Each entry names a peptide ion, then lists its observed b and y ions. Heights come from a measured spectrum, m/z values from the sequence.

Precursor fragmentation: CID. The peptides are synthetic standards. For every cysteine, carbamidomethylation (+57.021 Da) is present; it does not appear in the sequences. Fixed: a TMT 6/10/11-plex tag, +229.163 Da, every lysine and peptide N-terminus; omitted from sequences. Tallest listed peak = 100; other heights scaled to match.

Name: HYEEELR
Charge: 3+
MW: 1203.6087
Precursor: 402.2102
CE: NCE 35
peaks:
367.229:100 b1
546.288:74 y4
330.171:63 b3++
288.203:43 y2
459.214:30 b5++
265.650:24 b2++
675.331:24 y5
394.692:22 b4++
417.246:17 y3
530.292:17 b2
419.701:15 y6++
175.119:13 y1
184.118:7 b1++
659.335:7 b3
515.756:4 b6++
838.394:2 y6

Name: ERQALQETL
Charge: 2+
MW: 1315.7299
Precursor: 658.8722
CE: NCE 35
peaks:
542.801:100 b7++
593.325:60 b8++
478.280:58 b6++
603.335:50 y5
827.494:23 b5
955.552:19 b6
1084.595:15 b7
958.532:12 y8
359.213:11 b1
414.250:11 b5++
515.314:8 b2
714.410:8 b4
357.708:6 b4++
643.372:5 b3
233.150:4 y2
490.251:2 y4
802.430:1 y7
1185.642:1 b8

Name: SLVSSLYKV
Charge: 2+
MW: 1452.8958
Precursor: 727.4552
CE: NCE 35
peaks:
668.916:100 b8++
925.556:63 y6
529.355:36 b3
430.286:31 b2
638.407:31 y3
1024.624:26 y7
838.524:21 y5
317.202:18 b1
475.344:18 y2
816.503:17 b6
616.387:15 b4
1137.708:15 y8
703.419:14 b5
979.566:14 b7
751.492:11 y4

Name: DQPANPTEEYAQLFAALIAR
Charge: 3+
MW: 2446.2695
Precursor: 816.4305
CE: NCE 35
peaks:
953.489:100 b7
798.425:88 y14++
761.467:82 y7
472.324:47 y4
543.361:47 y5
755.389:41 b5
359.240:35 y3
614.398:29 y6
473.256:24 b2
903.973:24 y16++
570.308:18 b3
846.951:18 y15++
874.551:18 y8
1002.609:18 y9
1073.647:18 y10
618.859:12 y11++
641.346:12 b4
683.380:12 y12++
939.491:12 y17++
1082.532:12 b8
246.156:6 y2
747.901:6 y13++
1211.574:6 b9

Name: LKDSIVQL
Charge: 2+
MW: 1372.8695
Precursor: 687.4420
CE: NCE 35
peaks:
621.895:100 b7++
557.865:81 b6++
508.331:43 b5++
1114.724:19 b6
451.789:14 b4++
815.539:12 b3
1015.655:12 b5
559.345:5 y5
359.229:4 y3
1031.630:4 y7
343.254:3 b1
902.571:3 b4
260.160:2 y2
472.313:2 y4
700.512:2 b2

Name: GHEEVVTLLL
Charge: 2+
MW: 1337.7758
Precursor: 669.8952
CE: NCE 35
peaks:
604.348:100 b9++
547.806:63 b8++
491.264:27 b7++
880.473:10 b6
440.740:8 b6++
1094.604:5 b8
391.206:3 b5++
781.404:3 b5
981.520:3 b7
245.186:2 y2
459.318:2 y4

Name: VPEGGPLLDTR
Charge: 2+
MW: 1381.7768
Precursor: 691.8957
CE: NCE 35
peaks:
1054.553:100 y10
1107.625:86 b9
276.167:56 y2
329.239:38 b1
828.457:16 y8
555.334:11 b3
669.377:5 b5
992.598:5 b8
527.780:4 y10++
879.514:4 b7
714.414:2 y6
957.500:2 y9
1208.672:2 b10
391.194:1 y3
612.355:1 b4
771.436:1 y7

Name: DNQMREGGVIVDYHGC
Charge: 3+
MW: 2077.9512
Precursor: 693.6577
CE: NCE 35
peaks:
772.390:100 b12++
853.922:38 b13++
536.192:12 y4
665.343:9 b10++
922.452:7 b14++
714.877:6 b11++
538.745:5 y10++
345.197:4 b1
608.801:4 b9++
867.888:4 y15++
962.440:4 y8
373.129:3 y3
651.219:3 y5
502.245:2 b6++
750.288:2 y6
863.372:2 y7
236.070:1 y2
587.299:1 b3
681.317:1 y12++